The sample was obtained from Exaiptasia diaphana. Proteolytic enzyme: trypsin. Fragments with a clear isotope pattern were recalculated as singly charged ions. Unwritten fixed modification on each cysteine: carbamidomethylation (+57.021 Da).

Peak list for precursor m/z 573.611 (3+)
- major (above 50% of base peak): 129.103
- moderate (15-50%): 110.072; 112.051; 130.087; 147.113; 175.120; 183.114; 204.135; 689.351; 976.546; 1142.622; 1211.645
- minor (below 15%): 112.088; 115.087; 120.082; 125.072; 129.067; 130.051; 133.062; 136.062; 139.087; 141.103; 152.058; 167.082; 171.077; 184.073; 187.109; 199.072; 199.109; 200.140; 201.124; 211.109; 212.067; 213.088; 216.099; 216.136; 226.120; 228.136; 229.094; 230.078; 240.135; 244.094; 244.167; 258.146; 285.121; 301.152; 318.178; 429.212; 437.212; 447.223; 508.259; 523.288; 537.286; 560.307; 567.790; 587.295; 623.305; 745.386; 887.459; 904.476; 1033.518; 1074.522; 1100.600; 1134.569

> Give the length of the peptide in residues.
The peptide is 15 residues long.

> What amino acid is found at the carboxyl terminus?
Lysine (K).

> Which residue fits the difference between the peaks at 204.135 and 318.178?
The gap is 114.043, which matches asparagine (N), residue mass 114.043.

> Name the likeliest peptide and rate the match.
LNNDQTESKEIENGK - 99%

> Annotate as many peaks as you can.
147.113 is y1 | 204.135 is y2 | 318.178 is y3 | 447.223 is y4 | 560.307 is y5 | 689.351 is y6 | 904.476 is y8 | 1033.518 is y9 | 1134.569 is y10 | 567.790 is y10^2+ | 228.136 is b2 | 129.103 is y1-18 | 130.087 is y1-17 | 187.109 is y2-17 | 301.152 is y3-17 | 429.212 is y4-18 | 887.459 is y8-17 | 508.259 is y9-18^2+ | 623.305 is y11-17^2+ | 211.109 is b2-17 | 200.140 is a2

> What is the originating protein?
Neuroglian-like (A0A913YNL4), residues 276 to 290.

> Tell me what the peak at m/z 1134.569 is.
Peak at m/z 1134.569, assigned y10: the last 10 residues (TESKEIENGK), charge 1+.

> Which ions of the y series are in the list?
y1, y2, y3, y4, y5, y6, y8, y9 and y10.